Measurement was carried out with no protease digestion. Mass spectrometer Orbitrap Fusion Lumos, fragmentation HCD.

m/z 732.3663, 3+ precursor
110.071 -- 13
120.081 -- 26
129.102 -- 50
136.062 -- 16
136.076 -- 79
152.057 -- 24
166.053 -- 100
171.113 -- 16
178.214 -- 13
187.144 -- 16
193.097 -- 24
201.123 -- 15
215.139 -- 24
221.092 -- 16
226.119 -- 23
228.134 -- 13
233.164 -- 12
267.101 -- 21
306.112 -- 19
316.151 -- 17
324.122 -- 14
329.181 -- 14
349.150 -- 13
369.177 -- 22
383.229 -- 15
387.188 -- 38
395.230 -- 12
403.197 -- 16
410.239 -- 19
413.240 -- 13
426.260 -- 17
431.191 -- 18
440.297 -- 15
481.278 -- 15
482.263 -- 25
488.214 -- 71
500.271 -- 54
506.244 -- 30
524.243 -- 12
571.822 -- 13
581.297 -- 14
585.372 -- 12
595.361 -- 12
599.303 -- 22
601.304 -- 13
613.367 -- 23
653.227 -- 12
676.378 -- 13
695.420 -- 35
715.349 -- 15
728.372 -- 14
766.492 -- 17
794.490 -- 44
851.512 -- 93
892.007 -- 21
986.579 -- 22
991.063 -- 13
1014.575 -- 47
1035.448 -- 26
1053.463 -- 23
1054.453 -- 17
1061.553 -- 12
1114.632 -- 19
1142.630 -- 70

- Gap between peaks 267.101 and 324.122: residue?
  The step is 57.021; glycine (G) has residue mass 57.021 and matches it.

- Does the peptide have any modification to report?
  Yes, the peptide is modified: oxidation on M21.

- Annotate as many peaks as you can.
  136.076 (imm. Y) | 166.053 (y1) | 171.113 (b2) | 187.144 (internal TL-CO) | 193.097 (internal GY-CO) | 215.139 (internal TL) | 221.092 (internal GY) | 226.119 (internal QP) | 228.134 (internal AVG) | 267.101 (y2) | 306.112 (y3-H2O) | 324.122 (y3) | 349.150 (internal GYQ) | 383.229 (internal PTLA) | 426.260 (b9++) | 440.297 (b4) | 571.822 (b11++) | 599.303 (internal PTLATD) | 653.227 (y6-H2O) | 695.420 (b7) | 766.492 (a8) | 794.490 (b8) | 851.512 (b9) | 986.579 (a10) | 1014.575 (b10) | 1035.448 (y10-H2O) | 1053.463 (y10) | 1114.632 (a11) | 1142.630 (b11)

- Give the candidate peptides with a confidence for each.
  LGRIPSAVGYQPTLATDMGTM[Oxidation]
Match confidence: almost certain

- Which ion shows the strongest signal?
  That peak, m/z 166.053, is y1: the last residue (M), charge 1+.

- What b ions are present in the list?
  b2, b4, b7, b8, b9, b10 and b11.